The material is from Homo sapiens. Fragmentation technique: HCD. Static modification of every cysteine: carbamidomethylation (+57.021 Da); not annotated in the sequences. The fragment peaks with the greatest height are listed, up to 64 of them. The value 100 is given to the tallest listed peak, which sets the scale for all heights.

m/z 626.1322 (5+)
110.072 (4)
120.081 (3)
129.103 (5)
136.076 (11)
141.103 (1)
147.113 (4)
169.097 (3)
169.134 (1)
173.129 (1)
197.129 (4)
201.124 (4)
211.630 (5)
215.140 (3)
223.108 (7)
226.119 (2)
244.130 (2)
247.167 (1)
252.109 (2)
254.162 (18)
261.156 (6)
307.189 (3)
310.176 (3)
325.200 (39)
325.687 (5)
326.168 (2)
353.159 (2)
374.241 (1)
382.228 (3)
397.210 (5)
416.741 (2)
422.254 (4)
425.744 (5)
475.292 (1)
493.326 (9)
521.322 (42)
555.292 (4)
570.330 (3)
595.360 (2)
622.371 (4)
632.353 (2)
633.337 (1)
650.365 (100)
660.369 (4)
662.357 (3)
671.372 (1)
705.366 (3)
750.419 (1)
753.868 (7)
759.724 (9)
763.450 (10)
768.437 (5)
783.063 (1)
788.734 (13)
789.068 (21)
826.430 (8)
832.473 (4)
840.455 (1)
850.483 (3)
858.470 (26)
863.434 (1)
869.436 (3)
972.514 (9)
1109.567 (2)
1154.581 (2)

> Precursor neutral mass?
Neutral mass: 3125.625 Da; formula: (m/z − 1.00728) × 5.

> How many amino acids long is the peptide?
Residue count: 27.

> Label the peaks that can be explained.
y1 at 147.11; y2 at 261.16; y3 at 374.24; y4 at 475.29; y6 at 660.37; y8 at 858.47; y9 at 972.51; y10 at 1109.57; y10++ at 555.29; y12++ at 662.36; y18+++ at 705.37; y19+++ at 759.72; y20+++ at 788.73; y21+++ at 826.43; y22+++ at 869.44; b2 at 254.16; b3 at 325.20; b4 at 422.25; b4++ at 211.63; b5 at 521.32; b6 at 650.37; b6++ at 325.69; b7 at 763.45; b7++ at 382.23; b8 at 850.48; b8++ at 425.74; y1-H2O at 129.10; y2-NH3 at 244.13; y8-H2O at 840.46; b3-H2O at 307.19; b6-H2O at 632.35; b6-NH3 at 633.34; b8-H2O at 832.47; b8-H2O++ at 416.74; a5 at 493.33; a6 at 622.37; int(PA-CO) at 141.10; int(PA) at 169.10; int(PV-CO) at 169.13; int(IS-CO) at 173.13; int(PV) at 197.13; int(IS) at 201.12; int(IT) at 215.14; int(HN) at 252.11; int(THN) at 353.16; int(APVE) at 397.21; imm(H) at 110.07; imm(F) at 120.08; imm(Y) at 136.08; y20+++ M+1 at 789.07

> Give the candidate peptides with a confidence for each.
RPAPVEISYENMRFLITHNPTNATLNK [99%]

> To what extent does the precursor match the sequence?
Calculated m/z 626.1289 implies an error of +5.3 ppm.

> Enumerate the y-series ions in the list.
y1, y2, y3, y4, y6, y8, y9, y10, y12, y18, y19, y20, y21 and y22.

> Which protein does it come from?
Protein tyrosine phosphatase type IVA 2 (PTP4A2, Q12974), residues 3 to 29.

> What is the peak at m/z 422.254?
m/z 422.254 is labelled b4, which refers to the first 4 residues (RPAP), charge 1+.